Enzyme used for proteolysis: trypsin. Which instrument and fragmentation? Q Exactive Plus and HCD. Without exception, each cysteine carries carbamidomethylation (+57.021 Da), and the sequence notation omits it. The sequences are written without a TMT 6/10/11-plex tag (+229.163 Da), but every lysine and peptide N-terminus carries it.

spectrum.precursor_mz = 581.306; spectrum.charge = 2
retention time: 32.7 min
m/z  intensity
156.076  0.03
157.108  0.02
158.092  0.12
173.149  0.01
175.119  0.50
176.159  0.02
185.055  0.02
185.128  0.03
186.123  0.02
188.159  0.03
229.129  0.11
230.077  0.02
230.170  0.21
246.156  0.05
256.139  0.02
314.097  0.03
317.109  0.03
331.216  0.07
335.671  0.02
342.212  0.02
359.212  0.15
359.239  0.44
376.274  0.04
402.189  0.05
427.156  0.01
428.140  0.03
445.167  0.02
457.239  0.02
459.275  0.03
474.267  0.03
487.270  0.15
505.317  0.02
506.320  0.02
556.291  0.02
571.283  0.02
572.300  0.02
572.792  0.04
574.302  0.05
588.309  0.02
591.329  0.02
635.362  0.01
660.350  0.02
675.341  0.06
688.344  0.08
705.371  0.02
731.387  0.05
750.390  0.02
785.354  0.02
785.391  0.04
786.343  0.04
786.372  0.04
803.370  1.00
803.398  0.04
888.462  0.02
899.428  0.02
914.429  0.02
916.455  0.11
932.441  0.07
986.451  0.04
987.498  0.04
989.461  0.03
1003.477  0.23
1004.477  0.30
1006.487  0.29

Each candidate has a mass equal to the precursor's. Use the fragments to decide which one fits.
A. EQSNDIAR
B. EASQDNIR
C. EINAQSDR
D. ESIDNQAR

Answer A: EQSNDIAR. The b and y ions that match come to 14 for A, 4 for B, 4 for C and 6 for D.

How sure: 0.99
Explained peaks: y1 (175.119), y2 (246.156), y3 (359.239), y4 (474.267), y5 (588.309), y6 (675.341), y7 (803.398), b1 (359.212), b2 (487.270), b3 (574.302), b4 (688.344), b5 (803.370), b6 (916.455), b7 (987.498), y1-18 (157.108), y1-17 (158.092), y2-17 (229.129), y3-17 (342.212), y4-17 (457.239), y5-17 (571.283), y7-18 (785.391), y7-17 (786.372), b3-18 (556.291), b5-18 (785.354), b5-17 (786.343), b6-17 (899.428), a1 (331.216), a2 (459.275), a4 (660.350), a6 (888.462), parent-18^2 (572.300), parent-17^2 (572.792), internal IA (185.128), internal ND (230.077), internal SND (317.109), internal QSND (445.167), tag ion (230.170)